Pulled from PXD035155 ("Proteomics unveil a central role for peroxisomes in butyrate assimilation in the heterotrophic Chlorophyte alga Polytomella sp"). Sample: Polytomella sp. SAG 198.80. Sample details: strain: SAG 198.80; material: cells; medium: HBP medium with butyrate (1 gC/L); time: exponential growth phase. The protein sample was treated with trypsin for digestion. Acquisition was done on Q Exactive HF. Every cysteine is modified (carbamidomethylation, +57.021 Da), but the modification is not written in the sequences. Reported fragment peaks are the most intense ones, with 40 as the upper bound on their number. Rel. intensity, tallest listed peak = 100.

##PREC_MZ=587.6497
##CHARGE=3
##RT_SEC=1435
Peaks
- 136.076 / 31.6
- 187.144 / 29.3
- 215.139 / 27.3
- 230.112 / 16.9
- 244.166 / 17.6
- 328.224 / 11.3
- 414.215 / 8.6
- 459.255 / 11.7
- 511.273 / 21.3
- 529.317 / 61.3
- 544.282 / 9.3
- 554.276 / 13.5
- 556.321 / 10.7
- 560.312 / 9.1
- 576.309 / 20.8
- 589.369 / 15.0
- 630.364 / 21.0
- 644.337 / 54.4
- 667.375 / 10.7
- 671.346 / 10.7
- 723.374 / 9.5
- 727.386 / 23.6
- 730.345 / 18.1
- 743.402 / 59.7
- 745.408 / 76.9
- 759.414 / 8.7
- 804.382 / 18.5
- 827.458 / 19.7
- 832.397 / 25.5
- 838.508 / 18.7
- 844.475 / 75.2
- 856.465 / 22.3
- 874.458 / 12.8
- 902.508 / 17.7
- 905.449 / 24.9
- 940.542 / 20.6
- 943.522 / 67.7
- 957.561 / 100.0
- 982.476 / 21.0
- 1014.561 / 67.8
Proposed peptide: YGLIYHASLVGQSQPK - near certain
Chemical formula: C81H125N21O23
Monoisotopic mass: 1759.9257 Da
Precursor error: +0.9 ppm
Explained intensity: 33%
Bond coverage: 8 of 15
Order taken from the database: Y1-Y5, G11-Q12, S13-Q14, P15-K16
Marked peaks:
| m/z | ion |
|---|---|
| 136.076 | immonium Y |
| 244.166 | y2+ |
| 414.215 | internal IYH |
| 459.255 | y4+ |
| 576.309 | y11++ |
| 644.337 | y6+ |
| 743.402 | y7+ |
| 905.449 | b8+ |
| 943.522 | y9+ |
| 1014.561 | y10+ |